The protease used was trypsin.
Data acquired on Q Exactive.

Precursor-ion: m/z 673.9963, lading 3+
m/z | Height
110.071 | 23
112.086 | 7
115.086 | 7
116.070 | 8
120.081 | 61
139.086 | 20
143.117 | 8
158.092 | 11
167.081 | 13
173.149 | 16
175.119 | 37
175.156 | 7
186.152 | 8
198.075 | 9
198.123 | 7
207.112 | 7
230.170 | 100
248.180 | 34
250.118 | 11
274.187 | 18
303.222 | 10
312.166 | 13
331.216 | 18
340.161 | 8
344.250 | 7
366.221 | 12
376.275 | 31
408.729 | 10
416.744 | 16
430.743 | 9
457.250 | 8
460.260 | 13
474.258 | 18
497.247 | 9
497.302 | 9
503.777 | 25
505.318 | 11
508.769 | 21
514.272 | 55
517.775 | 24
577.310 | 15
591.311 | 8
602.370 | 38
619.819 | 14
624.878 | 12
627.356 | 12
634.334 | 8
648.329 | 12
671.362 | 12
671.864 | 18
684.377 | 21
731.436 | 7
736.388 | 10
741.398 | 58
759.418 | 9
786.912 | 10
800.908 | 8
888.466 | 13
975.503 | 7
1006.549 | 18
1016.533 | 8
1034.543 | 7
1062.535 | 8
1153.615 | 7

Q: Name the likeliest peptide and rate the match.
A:
* (tmt)-RQSSATSSFGGLGGGS(ph)VR	high, 99%

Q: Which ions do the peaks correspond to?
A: 112.09 -> Imm-R-17 | 120.08 -> Imm-F | 158.09 -> y1-17 | 175.12 -> y1 | 230.17 -> whole tag | 274.19 -> y2 | 430.74 -> b6^2 | 457.25 -> y5-98 | 474.26 -> b7^2 | 497.30 -> b2-17 | 508.77 -> b8-18^2 | 514.27 -> y6-98 | 517.78 -> b8^2 | 591.31 -> b9^2 | 619.82 -> b10^2 | 627.36 -> y7-98 | 648.33 -> b11^2 | 671.36 -> b4-17 | 684.38 -> y8-98 | 741.40 -> y9-98 | 888.47 -> y10-98 | 975.50 -> y11-98 | 1006.55 -> a8 | 1016.53 -> b8-18 | 1034.54 -> b8 | 1062.54 -> y12-98

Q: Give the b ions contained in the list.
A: b6, b7, b8, b9, b10 and b11.

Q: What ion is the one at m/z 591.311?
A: m/z 591.311 is due to b9^2, that is, the first 9 residues (RQSSATSSF), charge 2+.